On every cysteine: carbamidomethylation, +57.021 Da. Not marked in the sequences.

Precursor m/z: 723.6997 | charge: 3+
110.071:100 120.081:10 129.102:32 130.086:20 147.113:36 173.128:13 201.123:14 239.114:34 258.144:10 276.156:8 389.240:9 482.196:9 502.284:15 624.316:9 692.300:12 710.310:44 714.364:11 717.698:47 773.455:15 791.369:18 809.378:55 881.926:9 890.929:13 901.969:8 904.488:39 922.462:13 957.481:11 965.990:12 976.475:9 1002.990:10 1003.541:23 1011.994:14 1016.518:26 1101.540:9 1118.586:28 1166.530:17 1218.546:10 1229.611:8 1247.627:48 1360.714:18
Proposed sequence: HTQDIDVIEDVMLRDLEK
Confidence: very high
Precursor mass error: -0.5 ppm
Bond coverage: 14 of 17
Precursor neutral mass: 2168.077 Da
Order taken from the database: I5-D6, L13-D15
Peaks accounted for:
ion	m/z
Imm-H	110.071
b7	809.378
y10	1247.627
prec-18^3+	717.698
b6	710.310
y7	904.488
y1	147.113
b2	239.114
y1-18	129.102
y9	1118.586
y17^2+	1016.518
y1-17	130.086
y11	1360.714
b7-18	791.369
b10	1166.530
y6	773.455
y8^2+	502.284
b17^2+	1011.994
b15^2+	890.929
b8	922.462
y16^2+	965.990
b6-18	692.300
y16-17^2+	957.481
y2-18	258.144
b17-18^2+	1002.990
b4	482.196
b15-18^2+	881.926
y3	389.240
y10^2+	624.316
y2	276.156
y10-18	1229.611
y15^2+	901.969

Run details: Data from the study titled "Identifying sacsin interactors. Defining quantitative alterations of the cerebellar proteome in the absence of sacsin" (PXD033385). The study covers Homo sapiens and Mus musculus. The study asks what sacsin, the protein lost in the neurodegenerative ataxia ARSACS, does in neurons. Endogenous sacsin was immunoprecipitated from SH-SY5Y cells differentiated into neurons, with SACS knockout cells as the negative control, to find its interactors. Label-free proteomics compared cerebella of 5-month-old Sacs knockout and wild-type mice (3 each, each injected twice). Sample details: strain: C57BL/6; material: cerebellum; genotype: wild type; extract: whole tissue lysate (8 M urea); method: Orbitrap Exploris 480. Peptides were produced with trypsin as the protease. Peptides were fragmented with HCD.